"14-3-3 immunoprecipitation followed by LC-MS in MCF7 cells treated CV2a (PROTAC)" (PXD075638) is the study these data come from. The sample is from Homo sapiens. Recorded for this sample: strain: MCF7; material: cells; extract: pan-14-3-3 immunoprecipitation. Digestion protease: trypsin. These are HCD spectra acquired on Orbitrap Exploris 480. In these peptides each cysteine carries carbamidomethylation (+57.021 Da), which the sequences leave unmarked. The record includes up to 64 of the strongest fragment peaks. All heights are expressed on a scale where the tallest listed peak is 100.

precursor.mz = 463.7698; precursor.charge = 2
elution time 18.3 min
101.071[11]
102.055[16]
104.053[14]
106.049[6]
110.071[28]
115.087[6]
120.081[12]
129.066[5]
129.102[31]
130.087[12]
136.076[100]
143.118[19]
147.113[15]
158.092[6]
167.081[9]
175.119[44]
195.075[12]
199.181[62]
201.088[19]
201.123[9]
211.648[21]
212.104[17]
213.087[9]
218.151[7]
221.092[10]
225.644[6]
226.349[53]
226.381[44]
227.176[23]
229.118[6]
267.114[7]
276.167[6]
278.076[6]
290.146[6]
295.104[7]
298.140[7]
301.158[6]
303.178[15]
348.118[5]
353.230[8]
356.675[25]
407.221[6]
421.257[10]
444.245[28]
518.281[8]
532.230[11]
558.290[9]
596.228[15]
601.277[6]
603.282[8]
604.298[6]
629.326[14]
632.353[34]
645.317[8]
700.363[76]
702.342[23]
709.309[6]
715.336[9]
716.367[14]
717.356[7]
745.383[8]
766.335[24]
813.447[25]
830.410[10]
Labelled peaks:
  147.113 y1 +K
  218.151 y2 +A
  444.245 y4 +PE
  558.290 y5 +N
  629.326 y6 +A
  700.363 y7 +A
  813.447 y8 +L
  227.176 b2 +IL
  129.102 y1-H2O
  130.087 y1-NH3
  201.123 y2-NH3
  199.181 a2
  298.140 int PEA
  102.055 imm(E)
ID: ILAANPEAK
ID confidence: firm
Other possibilities: n/a
Modifications: none; Elemental formula: C41H71N11O13; Calculated mass: 925.5233 Da; Precursor error: +1.9 ppm; Share of listed intensity explained: 30%; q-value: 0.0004; Source protein: SUN domain-containing ossification factor (SUCO, Q9UBS9); Position in protein: 319-327; Measured neutral mass: 925.525 Da; Order not fixed by the main ion series: P6-E7